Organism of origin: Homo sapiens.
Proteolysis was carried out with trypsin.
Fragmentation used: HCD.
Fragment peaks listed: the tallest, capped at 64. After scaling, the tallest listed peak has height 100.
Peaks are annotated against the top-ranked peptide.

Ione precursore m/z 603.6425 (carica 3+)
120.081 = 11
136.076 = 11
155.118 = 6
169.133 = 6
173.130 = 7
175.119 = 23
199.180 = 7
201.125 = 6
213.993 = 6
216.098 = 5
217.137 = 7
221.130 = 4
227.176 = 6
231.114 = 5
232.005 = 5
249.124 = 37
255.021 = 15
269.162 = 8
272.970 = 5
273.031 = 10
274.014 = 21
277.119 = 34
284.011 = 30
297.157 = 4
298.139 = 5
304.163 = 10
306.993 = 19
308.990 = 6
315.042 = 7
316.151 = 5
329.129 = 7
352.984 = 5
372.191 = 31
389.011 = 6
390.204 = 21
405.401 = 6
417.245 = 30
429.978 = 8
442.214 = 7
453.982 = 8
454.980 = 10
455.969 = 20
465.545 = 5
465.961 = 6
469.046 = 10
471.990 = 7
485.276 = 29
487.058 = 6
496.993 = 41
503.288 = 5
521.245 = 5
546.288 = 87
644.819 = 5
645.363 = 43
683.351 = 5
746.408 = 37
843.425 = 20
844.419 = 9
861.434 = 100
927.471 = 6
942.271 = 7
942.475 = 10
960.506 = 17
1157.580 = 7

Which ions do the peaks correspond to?
175.119: y1
304.163: y2
417.245: y3
546.288: y4
645.363: y5
746.408: y6
861.434: y7
960.506: y8
277.119: b2
390.204: b3
503.288: b4
843.425: y7-H2O
844.419: y7-NH3
1157.580: y11-H2O
644.819: y12-H2O^2
372.191: b3-H2O
485.276: b4-H2O
249.124: a2
173.130: int(TV-CO)
199.180: int(IL-CO)
201.125: int(TV)
216.098: int(GGT)
227.176: int(IL)
298.139: int(TVD-H2O)
316.151: int(TVD)
120.081: Imm-F

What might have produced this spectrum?
EFILMGGTVDTVELER
Est. probability: 0.99